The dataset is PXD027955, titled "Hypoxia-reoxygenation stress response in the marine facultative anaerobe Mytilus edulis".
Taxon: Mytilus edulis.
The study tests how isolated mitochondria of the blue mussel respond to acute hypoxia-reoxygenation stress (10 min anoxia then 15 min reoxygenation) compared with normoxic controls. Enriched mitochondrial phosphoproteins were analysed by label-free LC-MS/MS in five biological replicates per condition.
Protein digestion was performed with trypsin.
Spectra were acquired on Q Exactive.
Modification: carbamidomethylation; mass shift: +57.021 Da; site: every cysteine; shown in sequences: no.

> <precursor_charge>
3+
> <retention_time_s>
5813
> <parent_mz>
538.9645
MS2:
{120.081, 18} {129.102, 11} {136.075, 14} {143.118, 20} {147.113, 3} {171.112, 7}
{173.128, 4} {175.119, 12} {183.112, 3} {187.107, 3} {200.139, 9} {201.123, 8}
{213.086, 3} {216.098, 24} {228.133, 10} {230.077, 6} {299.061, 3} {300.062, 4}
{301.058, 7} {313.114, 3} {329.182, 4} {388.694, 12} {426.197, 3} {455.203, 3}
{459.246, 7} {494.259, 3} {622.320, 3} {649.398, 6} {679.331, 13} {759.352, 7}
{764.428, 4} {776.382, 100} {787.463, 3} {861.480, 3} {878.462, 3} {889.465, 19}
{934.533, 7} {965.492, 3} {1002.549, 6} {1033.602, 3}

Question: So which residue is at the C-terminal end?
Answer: Arginine (R).

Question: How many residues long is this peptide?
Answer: Residues: 14.

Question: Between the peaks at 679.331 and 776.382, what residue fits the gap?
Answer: The residue matching the gap of 97.051 is proline (P), residue mass 97.053.

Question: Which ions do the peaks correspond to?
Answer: 120.081 = F immonium; 136.075 = Y immonium; 143.118 = a2; 171.112 = b2; 175.119 = y1; 200.139 = int(LN-CO); 216.098 = int(NT); 228.133 = int(LN); 329.182 = int(LNT); 388.694 = y6^2; 455.203 = int(PGYH); 459.246 = y3; 679.331 = y5; 759.352 = y6-NH3; 776.382 = y6; 889.465 = y7; 1002.549 = y8

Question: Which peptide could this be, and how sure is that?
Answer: GLLNTNILPGYHFR
ID confidence: secure
Other possibilities: none

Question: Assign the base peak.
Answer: m/z 776.382, ion y6, the last 6 residues (PGYHFR), charge 1+.

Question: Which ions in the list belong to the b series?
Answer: b2.

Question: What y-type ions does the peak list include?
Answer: y1, y3, y5, y6, y7 and y8.